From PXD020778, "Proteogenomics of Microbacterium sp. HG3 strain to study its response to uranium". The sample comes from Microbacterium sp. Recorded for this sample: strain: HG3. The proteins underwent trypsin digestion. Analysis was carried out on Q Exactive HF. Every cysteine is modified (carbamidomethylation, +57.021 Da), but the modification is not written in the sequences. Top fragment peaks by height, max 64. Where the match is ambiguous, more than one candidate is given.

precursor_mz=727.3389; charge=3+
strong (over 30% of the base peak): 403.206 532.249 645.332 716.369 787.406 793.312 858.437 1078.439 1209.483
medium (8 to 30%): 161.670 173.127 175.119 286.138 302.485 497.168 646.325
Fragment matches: 175.119 [y1], 403.206 [y4], 532.249 [y5], 645.332 [y6], 716.369 [y7], 787.406 [y8], 858.437 [y9], 497.168 [b4], 793.312 [b8], 1078.439 [b11], 1209.483 [b12], 286.138 [internal-AVD]
Possible sequences:
1) EHDDPGAAVDAMLAAALENGGR (confidence 0.99)
Mods: none
Molecular formula: C89H142N28O34S
Calculated monoisotopic mass: 2178.9964 Da
Cleavages seen: 11 of 21
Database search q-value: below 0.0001
Residues the ladder does not order: E1-D4, P5-A8, V9-A11, N19-G21